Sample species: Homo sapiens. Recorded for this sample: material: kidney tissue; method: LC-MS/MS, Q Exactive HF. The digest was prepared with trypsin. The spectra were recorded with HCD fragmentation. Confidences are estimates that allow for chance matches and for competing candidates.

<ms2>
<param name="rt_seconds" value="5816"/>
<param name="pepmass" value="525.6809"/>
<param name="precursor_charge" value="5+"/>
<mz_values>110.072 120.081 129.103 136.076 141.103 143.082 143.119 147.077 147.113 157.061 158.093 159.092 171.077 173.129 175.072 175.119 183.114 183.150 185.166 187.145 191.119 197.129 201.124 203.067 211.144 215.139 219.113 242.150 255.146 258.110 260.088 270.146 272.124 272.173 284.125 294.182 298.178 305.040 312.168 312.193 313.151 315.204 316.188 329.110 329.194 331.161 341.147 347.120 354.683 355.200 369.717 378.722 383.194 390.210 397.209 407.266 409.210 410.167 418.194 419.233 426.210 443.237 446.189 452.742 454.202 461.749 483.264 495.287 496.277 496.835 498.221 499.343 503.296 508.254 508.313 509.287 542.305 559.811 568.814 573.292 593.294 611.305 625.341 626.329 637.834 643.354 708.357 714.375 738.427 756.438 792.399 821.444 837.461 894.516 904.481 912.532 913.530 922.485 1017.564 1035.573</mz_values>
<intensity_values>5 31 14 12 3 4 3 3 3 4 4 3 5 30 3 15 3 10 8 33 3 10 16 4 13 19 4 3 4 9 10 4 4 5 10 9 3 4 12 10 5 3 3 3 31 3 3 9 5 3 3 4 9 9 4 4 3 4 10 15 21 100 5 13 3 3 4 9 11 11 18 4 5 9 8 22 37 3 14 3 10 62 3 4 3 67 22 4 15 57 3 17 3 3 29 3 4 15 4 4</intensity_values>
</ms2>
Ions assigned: 443.237 is y4 | 643.354 is y6 | 611.305 is b6 | 756.438 is y7 | 542.305 is y5 | 187.145 is internal LT-CO | 329.194 is y3 | 173.129 is internal SL-CO | 904.481 is b9-H2O | 708.357 is b7 | 426.210 is y4-NH3 | 215.139 is internal LT | 498.221 is internal PADVD | 821.444 is b8 | 201.124 is internal SL | 922.485 is b9 | 175.119 is y1 | 738.427 is y7-H2O | 211.144 is b2 | 312.168 is y3-NH3 | 496.277 is b5 | 183.150 is a2 | 593.294 is b6-H2O | 284.125 is internal PAD | 197.129 is internal LT-H2O | 260.088 is internal SDG | 312.193 is internal PLT | 383.194 is internal PADV | 294.182 is internal PLT-H2O | 347.120 is internal SSDG | 272.173 is y2 | 157.061 is internal SS-H2O | 255.146 is y2-NH3 | 1035.573 is b10 | 1017.564 is b10-H2O | 397.209 is b4 | 626.329 is y6-NH3 | 158.093 is y1-NH3 | 272.124 is internal DGV | 203.067 is internal SD | 378.722 is y7++ | 912.532 is y9 | 316.188 is internal TIT | 369.717 is y7-H2O++ | 147.077 is internal SS-CO | 298.178 is internal TIT-H2O | 894.516 is y9-H2O | 183.114 is internal SL-H2O | 625.341 is y6-H2O | 175.072 is internal SS
Peptide call: IPADVDPLTITSSLSSDGVLTVNGPR (prob. 99%)
Modified residues: none
Elemental formula: C113H190N30O41
Calculated mass: 2623.3705 Da
Mass error: -0.9 ppm
Bonds covered: 16 of 25
Taxon: Homo sapiens
Stretches of unproven order: I1-P2, A3-D4, T11-D17, G18-V19